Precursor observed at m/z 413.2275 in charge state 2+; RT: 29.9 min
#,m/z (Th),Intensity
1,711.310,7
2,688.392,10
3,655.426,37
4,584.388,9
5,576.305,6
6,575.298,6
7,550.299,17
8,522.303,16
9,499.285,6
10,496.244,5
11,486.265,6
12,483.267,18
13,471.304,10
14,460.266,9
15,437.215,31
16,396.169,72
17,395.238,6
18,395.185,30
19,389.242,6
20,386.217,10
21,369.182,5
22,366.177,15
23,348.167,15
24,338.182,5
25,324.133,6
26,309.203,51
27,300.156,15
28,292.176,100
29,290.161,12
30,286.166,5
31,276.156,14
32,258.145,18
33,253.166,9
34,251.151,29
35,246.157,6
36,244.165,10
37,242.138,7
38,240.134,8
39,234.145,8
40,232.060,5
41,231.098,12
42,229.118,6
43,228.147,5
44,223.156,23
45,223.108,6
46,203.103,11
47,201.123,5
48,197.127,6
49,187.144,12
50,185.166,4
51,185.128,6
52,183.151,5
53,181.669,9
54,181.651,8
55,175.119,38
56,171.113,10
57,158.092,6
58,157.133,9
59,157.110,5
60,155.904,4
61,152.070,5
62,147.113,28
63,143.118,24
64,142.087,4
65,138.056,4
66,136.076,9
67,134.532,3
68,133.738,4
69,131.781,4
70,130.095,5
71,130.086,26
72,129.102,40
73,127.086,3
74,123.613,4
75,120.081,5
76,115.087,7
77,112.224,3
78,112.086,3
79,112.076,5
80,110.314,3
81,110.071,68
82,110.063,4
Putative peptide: HLDALEK
Match confidence: very strong
Not ruled out: nothing close
Modified residues: none
Error: +1.5 ppm
Backbone bonds with an ion: 6 of 6
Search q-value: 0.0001
From protein: Probable short-chain type dehydrogenase/reductase (Rv1928c, P95286)
Species: Mycobacterium tuberculosis
Neutral mass: 824.440 Da
Residues the ladder does not order: none
Ions assigned: 110.071 (immonium H) | 129.102 (y1-H2O) | 130.086 (y1-NH3) | 147.113 (y1) | 223.156 (a2) | 251.151 (b2) | 258.145 (y2-H2O) | 276.156 (y2) | 300.156 (internal LDA) | 338.182 (a3) | 348.167 (b3-H2O) | 366.177 (b3) | 389.242 (y3) | 437.215 (b4) | 522.303 (a5) | 550.299 (b5) | 575.298 (y5) | 688.392 (y6)

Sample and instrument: Origin (species): Mycobacterium tuberculosis H37Rv. The proteins were cleaved with trypsin. Measured on Orbitrap Eclipse.